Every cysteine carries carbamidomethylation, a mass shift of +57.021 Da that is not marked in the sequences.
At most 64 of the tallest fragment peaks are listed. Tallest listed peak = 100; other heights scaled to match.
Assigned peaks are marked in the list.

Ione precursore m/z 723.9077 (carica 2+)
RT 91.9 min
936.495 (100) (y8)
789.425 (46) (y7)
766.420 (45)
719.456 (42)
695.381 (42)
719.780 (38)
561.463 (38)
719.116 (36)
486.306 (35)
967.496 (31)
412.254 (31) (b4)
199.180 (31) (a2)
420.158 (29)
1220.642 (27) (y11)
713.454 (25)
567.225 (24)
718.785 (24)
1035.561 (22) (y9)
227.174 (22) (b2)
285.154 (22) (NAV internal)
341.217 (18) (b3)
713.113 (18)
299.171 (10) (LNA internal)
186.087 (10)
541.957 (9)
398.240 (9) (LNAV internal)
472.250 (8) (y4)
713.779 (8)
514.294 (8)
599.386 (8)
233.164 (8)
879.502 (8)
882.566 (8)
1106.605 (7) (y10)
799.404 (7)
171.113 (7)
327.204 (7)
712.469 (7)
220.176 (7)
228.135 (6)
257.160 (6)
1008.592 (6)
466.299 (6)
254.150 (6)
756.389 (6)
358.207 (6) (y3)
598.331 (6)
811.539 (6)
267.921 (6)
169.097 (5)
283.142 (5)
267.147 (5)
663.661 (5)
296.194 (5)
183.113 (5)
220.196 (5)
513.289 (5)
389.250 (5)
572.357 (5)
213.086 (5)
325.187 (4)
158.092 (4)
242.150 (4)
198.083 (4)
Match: ILNAVFGFINNPK (99%)
Formula: C69H107N17O17; Monoisotopic mass: 1445.8031 Da; Precursor mass error: -1.5 ppm; Matched intensity: 35%; Backbone bonds with an ion: 7 of 12; Protein match: Torsin-1A (TOR1A, O14656); Position in protein: 79-91; Measured neutral mass: 1445.801 Da; Stretches of unproven order: G7-I9, N11-K13

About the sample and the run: Taxonomy: Homo sapiens. Recorded for this sample: strain: NB4; material: cells; medium: RPMI-1640; method: label-free nanoLC-MS/MS, Q Exactive, Top10 HCD. Frag. method: HCD.